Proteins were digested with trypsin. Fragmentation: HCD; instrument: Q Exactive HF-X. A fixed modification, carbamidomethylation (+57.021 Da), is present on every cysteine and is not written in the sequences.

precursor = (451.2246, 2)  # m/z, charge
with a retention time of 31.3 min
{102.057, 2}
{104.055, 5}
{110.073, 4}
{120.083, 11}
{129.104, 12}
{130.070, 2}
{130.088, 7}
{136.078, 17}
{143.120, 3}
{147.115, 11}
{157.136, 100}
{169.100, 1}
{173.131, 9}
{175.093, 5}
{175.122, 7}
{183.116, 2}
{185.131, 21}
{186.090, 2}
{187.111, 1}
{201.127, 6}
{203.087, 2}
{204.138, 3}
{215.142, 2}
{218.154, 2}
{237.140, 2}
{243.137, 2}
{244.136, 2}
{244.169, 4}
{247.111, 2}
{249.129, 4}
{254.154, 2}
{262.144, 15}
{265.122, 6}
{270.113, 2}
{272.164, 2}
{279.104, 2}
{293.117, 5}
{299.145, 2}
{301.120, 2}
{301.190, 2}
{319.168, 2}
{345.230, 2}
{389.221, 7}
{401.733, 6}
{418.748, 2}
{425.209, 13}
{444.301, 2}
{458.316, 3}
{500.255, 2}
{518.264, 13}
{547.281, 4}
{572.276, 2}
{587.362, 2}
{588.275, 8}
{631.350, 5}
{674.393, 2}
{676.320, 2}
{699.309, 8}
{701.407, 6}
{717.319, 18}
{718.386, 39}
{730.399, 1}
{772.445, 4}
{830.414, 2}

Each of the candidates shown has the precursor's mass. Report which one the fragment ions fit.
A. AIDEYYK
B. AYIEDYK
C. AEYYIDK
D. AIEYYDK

(D)
Per candidate, the matched b and y ions number 3 for A, 2 for B, 2 for C and 6 for D.

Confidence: 99%
Peak identities: E immonium (102.06), y1-H2O (129.10), y1-NH3 (130.09), Y immonium (136.08), y1 (147.12), a2 (157.14), b2 (185.13), int(IE-CO) (215.14), int(IE) (243.14), y2-H2O (244.14), y2 (262.14), int(EY-CO) (265.12), int(YD) (279.10), int(EY) (293.12), y3 (425.21), y4 (588.28), y5-H2O (699.31), y5 (717.32)
Probable co-eluting peptide: AISIEGNAK, 2+, precursor 451.76. Ions: y2 (218.15), b3 (272.16), y4 (389.22), y5 (518.26), y6 (631.35), y7 (718.39)